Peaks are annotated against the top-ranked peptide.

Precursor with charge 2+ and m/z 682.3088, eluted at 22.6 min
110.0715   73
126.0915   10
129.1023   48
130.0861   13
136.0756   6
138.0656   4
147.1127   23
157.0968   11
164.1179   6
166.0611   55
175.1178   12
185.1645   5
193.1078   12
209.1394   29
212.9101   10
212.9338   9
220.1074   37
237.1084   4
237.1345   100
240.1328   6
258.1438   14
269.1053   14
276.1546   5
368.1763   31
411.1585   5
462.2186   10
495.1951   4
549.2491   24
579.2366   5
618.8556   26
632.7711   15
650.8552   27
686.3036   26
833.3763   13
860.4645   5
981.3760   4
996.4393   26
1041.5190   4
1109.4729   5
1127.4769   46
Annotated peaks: 147.1127 [y1+] | 276.1546 [y2+] | 462.2186 [y4+] | 549.2491 [y5+] | 686.3036 [y6+] | 833.3763 [y7+] | 996.4393 [y8+] | 1127.4769 [y9+] | 632.7711 [y10++] | 237.1345 [b2+] | 368.1763 [b3+] | 129.1023 [y1-H2O+] | 130.0861 [y1-NH3+] | 258.1438 [y2-H2O+] | 1109.4729 [y9-H2O+] | 209.1394 [a2+] | 269.1053 [internal HM] | 411.1585 [internal HSGE] | 579.2366 [internal HMYF] | 110.0715 [H immonium] | 136.0756 [Y immonium]
Proposed peptide: VHMYFHSGEEK
Reliability: almost certain
Mass error: +0.3 ppm
Explained intensity: 68%
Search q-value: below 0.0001

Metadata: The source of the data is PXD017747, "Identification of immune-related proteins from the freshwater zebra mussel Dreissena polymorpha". Sample species: Dreissena polymorpha. Proteins were cut into peptides with trypsin. Acquired on Q Exactive HF.